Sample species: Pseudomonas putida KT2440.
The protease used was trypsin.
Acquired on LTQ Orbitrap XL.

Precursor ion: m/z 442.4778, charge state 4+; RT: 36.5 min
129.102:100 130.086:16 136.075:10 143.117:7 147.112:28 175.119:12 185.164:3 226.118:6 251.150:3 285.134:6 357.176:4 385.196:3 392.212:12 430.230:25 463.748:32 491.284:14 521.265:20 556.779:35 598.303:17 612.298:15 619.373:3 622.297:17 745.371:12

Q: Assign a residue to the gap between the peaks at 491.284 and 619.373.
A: The two peaks differ by 128.089; this matches lysine (K), residue mass 128.095.

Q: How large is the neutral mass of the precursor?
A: Using (m/z − 1.00728) × 4, the mass is 1765.882 Da.

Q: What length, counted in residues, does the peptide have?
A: 17 residues in total.

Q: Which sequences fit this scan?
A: TKAEPQADGSYKVSGTK [confident]

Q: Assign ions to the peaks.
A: 129.102 = y1-H2O+ | 556.779 = y11++ | 463.748 = y9++ | 147.112 = y1+ | 430.230 = b4+ | 521.265 = y10++ | 130.086 = y1-NH3+ | 612.298 = y12-NH3++ | 491.284 = y5+ | 392.212 = y4+ | 136.075 = immonium Y | 226.118 = PQ internal | 619.373 = y6+